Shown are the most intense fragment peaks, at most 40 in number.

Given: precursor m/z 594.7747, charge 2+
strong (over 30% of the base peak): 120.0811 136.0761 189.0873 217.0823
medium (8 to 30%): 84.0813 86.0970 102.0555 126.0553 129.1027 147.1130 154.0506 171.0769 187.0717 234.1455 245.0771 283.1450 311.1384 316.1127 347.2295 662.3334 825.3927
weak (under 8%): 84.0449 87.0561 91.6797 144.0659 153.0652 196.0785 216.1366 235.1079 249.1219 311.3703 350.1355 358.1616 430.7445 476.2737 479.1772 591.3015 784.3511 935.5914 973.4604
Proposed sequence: SEFYADEISK
Confidence: 99%
Not ruled out: n/a
Mods: none
Chemical formula: C53H77N11O20
Theoretical neutral mass: 1187.5346 Da
Error: +0.2 ppm
Backbone bonds with an ion: 8 of 9
Order not fixed by the main ion series: S1-E2
Peak annotations: 120.0811 [Imm-F], 189.0873 [a2], 217.0823 [b2], 136.0761 [Imm-Y], 234.1455 [y2], 662.3334 [y6], 283.1450 [int. FY-CO], 86.0970 [Imm-L/I], 825.3927 [y7], 316.1127 [int. ADE], 129.1027 [y1-H2O], 187.0717 [int. AD], 347.2295 [y3], 245.0771 [int. DE], 311.1384 [int. FY], 147.1130 [y1], 84.0813 [Imm-K-NH3], 102.0555 [Imm-E], 591.3015 [y5], 350.1355 [int. YAD], 479.1772 [int. YADE], 476.2737 [y4], 235.1079 [int. YA], 358.1616 [int. DEI], 84.0449 [Imm-E-H2O], 216.1366 [y2-H2O]

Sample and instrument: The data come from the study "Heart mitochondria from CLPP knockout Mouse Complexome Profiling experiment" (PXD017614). Organism of origin: Mus musculus. Recorded for this sample: material: heart mitochondria; extract: digitonin, BN-PAGE gel slices. The digestion used trypsin. Note that the instrument was Q Exactive. Multiply charged fragments may be listed at their singly charged m/z, since the data were charge-deconvoluted.